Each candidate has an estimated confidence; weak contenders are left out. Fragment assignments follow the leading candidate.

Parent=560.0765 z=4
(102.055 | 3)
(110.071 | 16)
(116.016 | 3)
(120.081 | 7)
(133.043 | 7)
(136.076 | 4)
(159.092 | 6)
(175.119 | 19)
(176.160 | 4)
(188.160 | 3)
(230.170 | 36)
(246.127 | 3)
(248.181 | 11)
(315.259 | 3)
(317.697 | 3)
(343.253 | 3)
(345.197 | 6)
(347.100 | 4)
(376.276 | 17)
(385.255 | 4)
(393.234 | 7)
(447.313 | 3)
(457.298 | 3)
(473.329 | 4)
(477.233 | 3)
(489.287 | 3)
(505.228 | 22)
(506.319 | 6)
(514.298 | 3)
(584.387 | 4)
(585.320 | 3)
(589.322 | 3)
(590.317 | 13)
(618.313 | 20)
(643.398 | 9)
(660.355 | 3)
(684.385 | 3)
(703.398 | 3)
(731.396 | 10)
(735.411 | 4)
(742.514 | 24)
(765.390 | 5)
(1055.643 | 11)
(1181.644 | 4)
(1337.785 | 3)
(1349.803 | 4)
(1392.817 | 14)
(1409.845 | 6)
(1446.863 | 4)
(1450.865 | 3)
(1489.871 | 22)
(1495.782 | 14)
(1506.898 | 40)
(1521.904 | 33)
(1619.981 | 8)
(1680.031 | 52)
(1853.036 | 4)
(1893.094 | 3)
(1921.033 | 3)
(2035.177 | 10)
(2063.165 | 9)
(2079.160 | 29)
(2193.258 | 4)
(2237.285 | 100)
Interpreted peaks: 175.119 y1 +R | 385.255 y3 +PL | 742.514 y4 +K(+229.16) | 1055.643 y7 +PTD | 1409.845 y10 +PTR | 1506.898 y11 +P | 1619.981 y12 +L | 1893.094 y14 +C(+57.02)I | 345.197 b1 +(+229.16)-D | 505.228 b2 +C(+57.02) | 618.313 b3 +I | 731.396 b4 +L | 1495.782 b11 | 1853.036 b12 +K(+229.16) | 2063.165 b14 +PL | 1392.817 y10-NH3 | 1489.871 y11-NH3 | 477.233 a2 | 590.317 a3 | 703.398 a4 | 2035.177 a14 | 2237.285 p | 133.043 imm. C(cam) | 230.170 whole tag
Proposed peptide: (+229.16)-DC(+57.02)ILPPTRPTDK(+229.16)PLR (confidence 0.99)
Modified residues: a TMT 6/10/11-plex tag on the N-terminus, carbamidomethylation on C2 and a TMT 6/10/11-plex tag on K12
Molecular formula: C93[13C]8H171N25[15N]2O27S
Theoretical neutral mass: 2236.2768 Da
Share of listed intensity explained: 59%
Measured neutral mass: 2236.277 Da
Stretches of unproven order: P6-R8, P9-D11, P13-L14

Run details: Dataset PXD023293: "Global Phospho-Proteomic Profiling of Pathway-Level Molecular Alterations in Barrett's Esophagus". The biological source of the sample is Homo sapiens. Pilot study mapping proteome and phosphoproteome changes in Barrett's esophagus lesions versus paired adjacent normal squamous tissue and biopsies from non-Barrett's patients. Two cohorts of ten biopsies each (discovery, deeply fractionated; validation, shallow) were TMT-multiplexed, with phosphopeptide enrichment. Sample details: material: esophageal biopsy; multiplexed: Barrett's esophagus, paired adjacent normal and non-Barrett's control biopsies. The digesting enzyme was trypsin. Spectrometer: Q Exactive HF-X. The peak lists were processed by MaxQuant, which moves fragments of known charge to their 1+ m/z.